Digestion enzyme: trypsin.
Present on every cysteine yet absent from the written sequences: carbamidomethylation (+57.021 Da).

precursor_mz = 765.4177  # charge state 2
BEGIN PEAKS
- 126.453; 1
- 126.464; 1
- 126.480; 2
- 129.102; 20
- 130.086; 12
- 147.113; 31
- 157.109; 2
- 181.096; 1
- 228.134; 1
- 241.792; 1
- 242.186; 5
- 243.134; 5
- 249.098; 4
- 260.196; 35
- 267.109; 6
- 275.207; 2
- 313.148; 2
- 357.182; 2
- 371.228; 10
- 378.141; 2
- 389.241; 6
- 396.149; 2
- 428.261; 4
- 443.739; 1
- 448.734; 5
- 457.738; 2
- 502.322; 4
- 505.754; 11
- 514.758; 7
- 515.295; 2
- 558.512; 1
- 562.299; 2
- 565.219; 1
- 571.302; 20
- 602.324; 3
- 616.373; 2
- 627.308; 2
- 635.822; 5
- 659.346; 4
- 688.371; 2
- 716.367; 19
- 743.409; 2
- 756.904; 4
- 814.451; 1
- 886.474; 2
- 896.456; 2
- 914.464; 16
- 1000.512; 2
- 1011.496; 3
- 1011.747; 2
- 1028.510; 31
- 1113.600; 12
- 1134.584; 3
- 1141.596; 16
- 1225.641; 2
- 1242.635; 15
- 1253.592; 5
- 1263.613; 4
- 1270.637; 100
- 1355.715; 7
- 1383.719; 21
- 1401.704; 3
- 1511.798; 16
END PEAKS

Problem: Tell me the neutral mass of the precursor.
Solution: First m/z − 1.00728, then × 2: 1528.821 Da.

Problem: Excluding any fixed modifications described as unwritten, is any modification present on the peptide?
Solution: No, none.

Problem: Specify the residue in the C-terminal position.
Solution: K, that is, lysine.

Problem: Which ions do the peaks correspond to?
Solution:
147.113 y1
260.196 y2
389.241 y3
502.322 y4
428.261 b4
515.295 b5
602.324 b6
659.346 b7
716.367 b8
914.464 b10
457.738 b10^2
1028.510 b11
514.758 b11^2
1141.596 b12
571.302 b12^2
1270.637 b13
635.822 b13^2
1383.719 b14
129.102 y1-H2O
130.086 y1-NH3
242.186 y2-H2O
371.228 y3-H2O
1355.715 y14-H2O
896.456 b10-H2O
448.734 b10-H2O^2
505.754 b11-H2O^2
562.299 b12-H2O^2
627.308 b13-NH3^2
688.371 a8
886.474 a10
1000.512 a11
1113.600 a12
1242.635 a13
756.904 p-NH3^2
228.134 int(NL)
243.134 int(LE)
313.148 int(PTN)

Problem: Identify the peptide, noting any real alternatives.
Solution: RGTLSSGGPTNLEIK
Posterior probability: 99%
Alternatives: -

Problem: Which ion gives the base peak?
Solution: The m/z 1270.637 peak is b13, meaning the first 13 residues (RGTLSSGGPTNLE), charge 1+.

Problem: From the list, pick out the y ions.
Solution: y1, y2, y3 and y4.